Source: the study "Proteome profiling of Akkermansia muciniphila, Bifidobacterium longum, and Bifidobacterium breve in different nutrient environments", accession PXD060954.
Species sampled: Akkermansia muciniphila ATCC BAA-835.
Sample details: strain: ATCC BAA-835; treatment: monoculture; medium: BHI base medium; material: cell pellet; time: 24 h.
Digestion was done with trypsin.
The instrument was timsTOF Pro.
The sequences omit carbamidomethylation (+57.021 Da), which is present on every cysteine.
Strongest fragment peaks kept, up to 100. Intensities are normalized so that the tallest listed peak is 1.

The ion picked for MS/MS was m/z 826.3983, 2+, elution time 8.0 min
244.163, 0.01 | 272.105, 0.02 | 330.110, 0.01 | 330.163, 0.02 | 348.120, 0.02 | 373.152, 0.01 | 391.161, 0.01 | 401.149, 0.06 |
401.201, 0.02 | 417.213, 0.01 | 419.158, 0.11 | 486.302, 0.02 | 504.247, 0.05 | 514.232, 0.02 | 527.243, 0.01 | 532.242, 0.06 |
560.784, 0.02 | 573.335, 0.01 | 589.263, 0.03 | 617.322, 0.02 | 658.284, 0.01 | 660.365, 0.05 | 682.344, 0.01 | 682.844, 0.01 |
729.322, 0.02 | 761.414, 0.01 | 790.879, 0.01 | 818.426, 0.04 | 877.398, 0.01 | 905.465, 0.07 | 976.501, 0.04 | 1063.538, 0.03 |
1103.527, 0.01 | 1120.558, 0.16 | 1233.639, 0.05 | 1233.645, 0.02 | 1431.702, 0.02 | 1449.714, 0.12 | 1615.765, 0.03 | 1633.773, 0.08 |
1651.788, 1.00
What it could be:
1. AMSEIGSASGTSSNKPK	0.99
Modified residues: none; Calculated monoisotopic mass: 1650.7883 Da; Explained intensity: 89%; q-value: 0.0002; Protein match: Polysaccharide export protein (Amuc_2077, B2UPB5); Position in protein: 76-92; Taxon: Akkermansia muciniphila; Precursor neutral mass: 1650.782 Da; Peptide ends: one end was not made by the enzyme
Peak labels: 1651.788: precursor | 1120.558: y12 | 1449.714: y15 | 419.158: b4 | 905.465: y9 | 532.242: b5 | 401.149: b4-H2O | 660.365: y6 | 504.247: a5 | 976.501: y10 | 818.426: y8 | 589.263: b6 | 1063.538: y11 | 617.322: y13^2 | 1233.645: y13 | 560.784: y12^2 | 514.232: b5-H2O | 1431.702: y15-H2O | 486.302: y4 | 729.322: b8-H2O | 330.163: int SEI | 348.120: int MSE | 272.105: b3-H2O | 761.414: y7 | 658.284: b7-H2O | 790.879: y16^2 | 573.335: y5 | 330.110: int MSE-H2O | 244.163: y2 | 1103.527: y12-NH3 | 391.161: a4